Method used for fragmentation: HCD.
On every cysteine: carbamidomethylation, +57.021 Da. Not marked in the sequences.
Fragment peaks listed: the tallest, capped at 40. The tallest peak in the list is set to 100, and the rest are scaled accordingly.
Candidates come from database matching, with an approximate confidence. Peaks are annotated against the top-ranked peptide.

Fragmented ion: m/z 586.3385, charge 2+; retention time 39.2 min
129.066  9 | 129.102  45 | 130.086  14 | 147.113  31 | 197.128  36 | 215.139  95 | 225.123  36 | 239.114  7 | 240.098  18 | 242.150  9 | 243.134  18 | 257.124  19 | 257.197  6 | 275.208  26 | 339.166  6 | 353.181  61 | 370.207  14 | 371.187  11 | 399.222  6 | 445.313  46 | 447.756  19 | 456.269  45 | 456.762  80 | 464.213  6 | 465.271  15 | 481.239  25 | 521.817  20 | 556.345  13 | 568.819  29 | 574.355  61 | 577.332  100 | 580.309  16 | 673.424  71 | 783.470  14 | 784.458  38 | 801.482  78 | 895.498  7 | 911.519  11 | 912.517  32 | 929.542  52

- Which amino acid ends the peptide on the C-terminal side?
  Lysine, symbol K.

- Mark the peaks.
  y1 +K (147.113) | y2 +K (275.208) | y4 +GL (445.313) | y5 +E (574.355) | y6 +V (673.424) | y7 +Q (801.482) | y8 +Q (929.542) | y8++ (465.271) | y9++ +L (521.817) | b2 +EL (243.134) | y1-H2O (129.102) | y1-NH3 (130.086) | y2-H2O (257.197) | y5-H2O (556.345) | y7-H2O (783.470) | y7-NH3 (784.458) | y8-NH3 (912.517) | y8-H2O++ (456.269) | y8-NH3++ (456.762) | b2-H2O (225.123) | b3-H2O (353.181) | b4-H2O (481.239) | b5-H2O (580.309) | a2 (215.139) | precursor-H2O++ (577.332) | internal LQ (242.150) | internal QQ (257.124) | internal LQQ (370.207) | internal VEGL (399.222)

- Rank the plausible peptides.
  ELQQVEGLKK
P(correct): 0.99